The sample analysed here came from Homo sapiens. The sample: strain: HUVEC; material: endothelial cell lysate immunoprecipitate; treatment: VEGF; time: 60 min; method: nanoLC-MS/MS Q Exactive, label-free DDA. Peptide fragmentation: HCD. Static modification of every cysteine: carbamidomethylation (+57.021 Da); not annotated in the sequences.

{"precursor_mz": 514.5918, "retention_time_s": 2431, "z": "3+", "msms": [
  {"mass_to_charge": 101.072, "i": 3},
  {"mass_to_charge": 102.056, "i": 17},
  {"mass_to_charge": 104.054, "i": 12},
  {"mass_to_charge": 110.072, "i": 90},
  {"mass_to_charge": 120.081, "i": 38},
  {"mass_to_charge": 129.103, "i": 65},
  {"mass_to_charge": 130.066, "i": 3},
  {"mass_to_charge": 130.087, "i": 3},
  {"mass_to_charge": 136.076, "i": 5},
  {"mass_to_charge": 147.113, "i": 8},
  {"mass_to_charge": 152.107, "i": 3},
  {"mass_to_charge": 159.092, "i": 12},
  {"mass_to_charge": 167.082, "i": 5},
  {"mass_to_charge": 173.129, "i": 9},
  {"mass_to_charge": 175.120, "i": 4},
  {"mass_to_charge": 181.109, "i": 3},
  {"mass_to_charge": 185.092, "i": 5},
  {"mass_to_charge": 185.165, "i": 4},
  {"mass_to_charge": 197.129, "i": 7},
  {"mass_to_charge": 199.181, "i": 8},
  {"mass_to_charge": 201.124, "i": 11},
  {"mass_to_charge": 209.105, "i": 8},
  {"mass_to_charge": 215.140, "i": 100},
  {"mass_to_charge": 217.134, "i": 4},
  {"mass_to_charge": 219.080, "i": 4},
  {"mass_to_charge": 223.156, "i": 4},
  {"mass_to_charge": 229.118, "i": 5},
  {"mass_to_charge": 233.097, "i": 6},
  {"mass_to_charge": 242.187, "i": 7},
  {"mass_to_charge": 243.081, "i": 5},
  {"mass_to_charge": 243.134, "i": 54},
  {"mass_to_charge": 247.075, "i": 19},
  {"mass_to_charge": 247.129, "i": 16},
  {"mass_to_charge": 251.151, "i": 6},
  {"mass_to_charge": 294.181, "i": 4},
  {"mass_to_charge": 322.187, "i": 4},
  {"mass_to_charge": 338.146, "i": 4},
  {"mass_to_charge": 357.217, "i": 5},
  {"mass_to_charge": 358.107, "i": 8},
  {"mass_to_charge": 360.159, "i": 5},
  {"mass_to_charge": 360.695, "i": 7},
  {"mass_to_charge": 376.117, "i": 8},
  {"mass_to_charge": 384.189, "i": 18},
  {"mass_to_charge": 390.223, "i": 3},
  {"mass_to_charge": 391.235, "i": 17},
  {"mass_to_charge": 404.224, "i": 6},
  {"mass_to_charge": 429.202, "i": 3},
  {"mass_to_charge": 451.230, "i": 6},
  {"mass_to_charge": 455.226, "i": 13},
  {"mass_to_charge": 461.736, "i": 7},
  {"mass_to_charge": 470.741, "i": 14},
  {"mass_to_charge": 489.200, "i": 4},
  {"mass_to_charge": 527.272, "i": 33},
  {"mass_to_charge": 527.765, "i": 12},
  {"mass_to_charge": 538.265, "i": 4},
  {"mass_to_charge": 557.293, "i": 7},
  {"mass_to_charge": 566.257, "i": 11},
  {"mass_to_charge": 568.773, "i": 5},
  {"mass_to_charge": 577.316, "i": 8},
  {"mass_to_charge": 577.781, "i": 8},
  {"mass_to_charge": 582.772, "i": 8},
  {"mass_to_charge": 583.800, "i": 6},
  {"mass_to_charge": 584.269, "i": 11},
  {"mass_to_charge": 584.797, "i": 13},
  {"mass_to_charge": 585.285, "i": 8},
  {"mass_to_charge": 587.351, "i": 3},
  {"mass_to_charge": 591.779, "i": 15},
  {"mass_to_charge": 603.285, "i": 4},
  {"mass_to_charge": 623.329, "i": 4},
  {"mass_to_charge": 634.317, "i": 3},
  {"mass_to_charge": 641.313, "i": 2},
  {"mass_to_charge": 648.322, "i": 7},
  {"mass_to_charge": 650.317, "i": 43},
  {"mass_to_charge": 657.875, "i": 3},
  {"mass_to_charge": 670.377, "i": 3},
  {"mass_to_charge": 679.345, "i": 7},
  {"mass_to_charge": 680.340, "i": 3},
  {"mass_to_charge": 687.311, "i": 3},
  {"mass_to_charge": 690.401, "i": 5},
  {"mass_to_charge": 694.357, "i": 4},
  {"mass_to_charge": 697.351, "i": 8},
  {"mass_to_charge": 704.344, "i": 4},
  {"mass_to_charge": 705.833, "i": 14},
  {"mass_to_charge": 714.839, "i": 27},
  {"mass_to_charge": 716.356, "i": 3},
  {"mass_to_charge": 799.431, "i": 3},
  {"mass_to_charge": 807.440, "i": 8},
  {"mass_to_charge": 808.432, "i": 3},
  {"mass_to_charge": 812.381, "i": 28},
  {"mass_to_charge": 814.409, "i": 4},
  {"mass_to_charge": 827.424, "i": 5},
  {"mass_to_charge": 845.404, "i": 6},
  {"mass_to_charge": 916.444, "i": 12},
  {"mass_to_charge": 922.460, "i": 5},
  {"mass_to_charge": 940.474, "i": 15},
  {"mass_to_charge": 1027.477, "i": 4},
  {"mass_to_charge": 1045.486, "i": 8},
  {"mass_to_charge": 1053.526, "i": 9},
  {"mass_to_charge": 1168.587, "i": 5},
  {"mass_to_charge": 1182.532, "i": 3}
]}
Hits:
1) LEMDLKDLEAHID (confidence 0.99)
Modifications: none
Elemental formula: C66H108N16O24S
Calculated mass: 1540.7443 Da
Mass error: +6.0 ppm
From protein: Myosin-9 (MYH9, P35579)
Position in protein: 1615-1627
Stretches of unproven order: I12-D13
Marked peaks: {"247.13": "y2", "384.19": "y3", "455.23": "y4", "584.27": "y5", "697.35": "y6", "812.38": "y7", "940.47": "y8", "470.74": "y8++", "1168.59": "y10", "584.80": "y10++", "650.32": "y11++", "714.84": "y12++", "243.13": "b2", "489.20": "b4", "845.40": "b7", "648.32": "b11++", "229.12": "y2-H2O", "566.26": "y5-H2O", "679.35": "y6-H2O", "922.46": "y8-H2O", "461.74": "y8-H2O++", "641.31": "y11-H2O++", "705.83": "y12-H2O++", "215.14": "a2", "181.11": "internal-AH-CO", "209.11": "internal-AH", "219.08": "internal-MD-CO", "223.16": "internal-HI-CO", "242.19": "internal-LK", "247.08": "internal-MD", "251.15": "internal-HI", "322.19": "internal-AHI", "338.15": "internal-EAH", "358.11": "internal-EMD-H2O", "360.16": "internal-MDL", "376.12": "internal-EMD", "429.20": "internal-DLEA", "451.23": "internal-LEAH", "102.06": "immonium E", "104.05": "immonium M", "110.07": "immonium H"}